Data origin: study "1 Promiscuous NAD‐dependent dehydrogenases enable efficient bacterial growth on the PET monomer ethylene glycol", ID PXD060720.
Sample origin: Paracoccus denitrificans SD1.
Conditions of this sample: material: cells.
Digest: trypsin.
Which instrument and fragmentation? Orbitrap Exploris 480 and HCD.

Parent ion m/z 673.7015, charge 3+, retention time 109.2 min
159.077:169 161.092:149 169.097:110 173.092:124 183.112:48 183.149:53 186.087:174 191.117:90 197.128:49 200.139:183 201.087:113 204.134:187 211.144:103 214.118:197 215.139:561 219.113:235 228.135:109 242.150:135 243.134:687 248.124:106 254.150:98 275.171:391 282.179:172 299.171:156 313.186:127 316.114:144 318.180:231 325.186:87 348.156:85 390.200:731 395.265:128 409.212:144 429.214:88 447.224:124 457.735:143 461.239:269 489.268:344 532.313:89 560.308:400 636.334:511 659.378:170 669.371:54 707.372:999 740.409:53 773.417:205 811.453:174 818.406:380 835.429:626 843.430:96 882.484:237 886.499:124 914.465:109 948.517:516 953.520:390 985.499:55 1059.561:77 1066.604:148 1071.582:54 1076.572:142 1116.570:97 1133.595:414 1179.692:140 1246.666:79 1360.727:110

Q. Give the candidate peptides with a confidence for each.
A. LEFAVVNLGQLQAFVDAGK
Conf.: 0.99

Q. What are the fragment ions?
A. [(186.087, "internal GQ"), (191.117, "internal FA-CO"), (200.139, "internal NL-CO"), (204.134, "y2"), (214.118, "internal VN"), (215.139, "a2"), (219.113, "internal FA"), (228.135, "internal NL"), (242.150, "internal QL"), (243.134, "b2"), (275.171, "y3"), (299.171, "internal LGQ"), (313.186, "internal VVN"), (318.180, "internal FAV"), (348.156, "internal EFA"), (390.200, "b3"), (409.212, "y8-H2O++"), (447.224, "internal EFAV"), (461.239, "b4"), (489.268, "y5"), (532.313, "a5"), (560.308, "b5"), (636.334, "y6"), (659.378, "b6"), (707.372, "y7"), (773.417, "b7"), (818.406, "y8-NH3"), (835.429, "y8"), (886.499, "b8"), (948.517, "y9"), (1071.582, "b10"), (1076.572, "y10"), (1116.570, "y11-NH3"), (1133.595, "y11"), (1246.666, "y12"), (1360.727, "y13")]
Probable co-eluting peptide: APLLAAAAAYFLR (2+), giving b2 169.097, b3 282.179, b4 395.265, y5 669.371, y6 740.409, y8 882.484, y9 953.520, y10 1066.604, y11 1179.692